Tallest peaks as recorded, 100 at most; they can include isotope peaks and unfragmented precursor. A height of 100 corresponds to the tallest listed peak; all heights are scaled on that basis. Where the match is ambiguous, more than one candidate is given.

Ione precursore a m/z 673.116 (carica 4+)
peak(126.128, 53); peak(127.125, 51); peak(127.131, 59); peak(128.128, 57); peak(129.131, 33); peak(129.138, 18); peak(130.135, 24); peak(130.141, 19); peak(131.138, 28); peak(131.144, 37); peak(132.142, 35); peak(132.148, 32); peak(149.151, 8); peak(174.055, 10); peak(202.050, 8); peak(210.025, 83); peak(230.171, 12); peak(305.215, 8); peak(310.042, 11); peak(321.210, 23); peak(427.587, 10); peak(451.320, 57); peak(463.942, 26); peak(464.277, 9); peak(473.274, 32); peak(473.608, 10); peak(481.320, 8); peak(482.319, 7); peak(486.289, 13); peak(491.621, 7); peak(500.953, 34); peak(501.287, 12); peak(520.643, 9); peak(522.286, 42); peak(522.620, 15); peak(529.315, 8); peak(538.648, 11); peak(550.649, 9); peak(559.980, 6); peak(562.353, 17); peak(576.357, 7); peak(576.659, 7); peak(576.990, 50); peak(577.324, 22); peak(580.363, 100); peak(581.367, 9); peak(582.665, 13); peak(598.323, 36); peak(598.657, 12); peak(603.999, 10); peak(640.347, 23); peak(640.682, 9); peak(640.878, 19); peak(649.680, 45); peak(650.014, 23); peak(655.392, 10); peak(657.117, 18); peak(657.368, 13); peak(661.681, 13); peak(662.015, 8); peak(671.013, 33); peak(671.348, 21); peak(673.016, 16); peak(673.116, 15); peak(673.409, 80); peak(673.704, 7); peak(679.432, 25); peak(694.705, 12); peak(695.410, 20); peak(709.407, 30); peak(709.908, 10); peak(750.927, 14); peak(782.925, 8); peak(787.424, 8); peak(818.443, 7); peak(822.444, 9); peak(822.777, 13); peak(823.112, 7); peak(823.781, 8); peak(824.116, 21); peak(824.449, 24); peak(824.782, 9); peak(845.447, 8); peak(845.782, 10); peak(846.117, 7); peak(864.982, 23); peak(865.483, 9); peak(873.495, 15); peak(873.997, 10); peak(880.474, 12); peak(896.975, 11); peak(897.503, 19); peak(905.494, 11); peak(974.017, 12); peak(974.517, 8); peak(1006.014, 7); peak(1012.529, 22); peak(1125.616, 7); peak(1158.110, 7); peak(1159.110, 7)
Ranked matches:
1. (+304.21)-RK(+304.21)EEEHM(+15.99)IDW(+31.99)VEK(+304.21) [90%]
Mods: a TMTpro tag on the N-terminus, a TMTpro tag on K2, oxidation on M7, dioxidation on W10 and a TMTpro tag on K13; Elemental formula: C99[13C]21H192N24[15N]6O36S; Theoretical neutral mass: 2688.4363 Da; Explained intensity: 54%; Bond coverage: 9 of 12; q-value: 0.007; Protein match: ATP synthase peripheral stalk subunit b, mitochondrial (Atp5pb, Q9CQQ7); Protein positions: 209-221; Precursor neutral mass: 2688.435 Da
Matched peaks: 126.128: reporter ion, 127.125: reporter ion, 127.131: reporter ion, 128.128: reporter ion, 129.131: reporter ion, 129.138: reporter ion, 130.135: reporter ion, 130.141: reporter ion, 131.138: reporter ion, 131.144: reporter ion, 132.142: reporter ion, 132.148: reporter ion, 305.215: cleaved tag, 427.587: b5^3+, 451.320: y1, 473.274: b6^3+, 473.608: b6^3+ isotope, 522.286: b7^3+, 522.620: b7^3+ isotope, 559.980: b8^3+, 562.353: y2-18, 576.357: b4^2+, 580.363: y2, 581.367: y2 isotope, 598.323: b9^3+, 598.657: b9^3+ isotope, 640.878: b5^2+, 657.117: p-64^4+, 657.368: p-64^4+ isotope, 671.013: b10^3+, 671.348: b10^3+ isotope, 673.116: p^4+, 679.432: y3, 709.407: b6^2+, 709.908: b6^2+ isotope, 782.925: b7^2+, 880.474: y4-17, 896.975: b9^2+, 897.503: y4, 1006.014: b10^2+, 1012.529: y5, 1125.616: y6

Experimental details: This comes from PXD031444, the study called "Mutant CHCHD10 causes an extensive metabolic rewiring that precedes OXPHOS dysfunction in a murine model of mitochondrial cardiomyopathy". The material is from Mus musculus. Sample details: material: heart. The proteins underwent trypsin digestion. The measurements used Orbitrap Fusion Lumos as the mass spectrometer and HCD for fragmentation.